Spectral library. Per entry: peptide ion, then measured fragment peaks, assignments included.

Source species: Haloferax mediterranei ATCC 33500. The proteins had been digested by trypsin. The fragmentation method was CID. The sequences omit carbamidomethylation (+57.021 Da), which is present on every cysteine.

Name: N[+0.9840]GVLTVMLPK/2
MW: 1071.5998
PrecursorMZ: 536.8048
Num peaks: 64
70.06 120 imm(P)
72.08 999 imm(V)
86.09 446 imm(L/I)
145.06 125
147.11 126 y1
157.10 147
169.04 90
173.06 244 b2
185.12 107
201.12 94
226.12 165
227.10 372
229.11 141
244.13 207 a3
244.17 361 y2
246.10 168
262.91 61
267.02 107
270.18 54
272.12 743 b3
302.64 143
314.14 82
332.16 82
332.64 186
337.15 86
355.16 124
357.23 109
358.25 142
386.21 95
398.22 71
430.83 66
434.81 51
442.92 88
462.25 53
472.82 135
483.28 72
486.25 243 b5
488.29 99 y4
501.53 63
506.87 126
518.74 182
523.88 109
528.28 175
529.18 226
530.34 52
531.54 144
558.33 75
567.31 177 b6-H2O
585.32 80 b6
587.33 145
588.36 110
639.38 53
666.06 134
688.34 61
688.40 752 y6
697.83 54
698.36 122 b7-H2O
708.36 180
716.36 137 b7
737.35 60
749.34 109
801.49 534 y7
802.47 121
811.42 88
Confidence in the match: confident, 98%

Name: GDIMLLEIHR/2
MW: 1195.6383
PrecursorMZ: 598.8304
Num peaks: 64
56.05 185
72.08 166
74.06 115
86.10 999 imm(L/I)
110.07 129 imm(H)
120.08 435
136.08 294
166.08 85
175.12 145 y1
207.07 87
258.14 113 a3
259.07 87
265.12 97
286.14 647 b3
288.60 115
295.15 135 y2-NH3
312.18 178 y2
313.15 119
329.14 110
344.23 119
353.16 127
354.20 95
357.17 95
365.18 128
383.29 107
388.15 85
408.18 127
414.19 154
417.18 283 b4
425.26 90 y3
456.76 162
485.24 148
486.20 92
490.23 151
511.09 140
512.80 116 y8++
523.16 102
530.27 129 b5
534.21 151
541.27 107
546.10 87
554.31 189 y4
558.27 166
570.32 91 y9++
571.23 148
579.56 168
585.58 200
587.60 86
592.59 180
606.24 123
643.35 103 b6
647.27 113
657.63 105
667.39 300 y5
748.51 147
748.78 130
762.79 110
770.77 115
772.74 143
780.47 373 y6
781.49 155
911.51 223 y7
1024.59 95 y8
1031.57 95
Confidence in the match: confident, 99%

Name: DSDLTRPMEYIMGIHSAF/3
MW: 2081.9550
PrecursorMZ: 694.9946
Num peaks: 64
69.07 146
70.06 208 imm(P)
72.08 500
74.06 135
86.10 999 imm(L/I)
88.04 187 a1
89.06 158
104.05 217 imm(M)
110.07 582 imm(H)
136.08 382 imm(Y)
144.06 115
159.12 115
166.09 130 y1
173.09 119
175.07 300 a2
185.05 151 b2-H2O
185.16 351
187.07 155
187.10 132
203.07 366 b2
217.13 108
225.10 292 internal HS
227.14 123
277.15 117
300.08 240 b3-H2O
316.16 109 y6++
318.09 112 b3
381.68 210 y7++
431.18 106 b4
448.23 125
458.70 100
514.21 101 b5-H2O
556.28 179 y5-H2O
574.28 135
578.80 154
597.29 105
605.27 162
610.27 104
614.96 154
615.28 142
631.32 212 y6
634.99 153
641.53 165
641.80 105
677.04 153
686.68 109
688.33 112 b6
698.83 116
735.35 145
762.36 622 y7
768.35 103 b7-NH3
770.33 154
776.38 121 y13++
776.87 128
826.91 203 y14++
827.39 147
843.40 101
855.04 266
855.39 216
883.44 129 y15++
916.42 143 b8
918.92 121
1045.46 212 b9
1208.51 126 b10
Confidence in the match: confident, 99%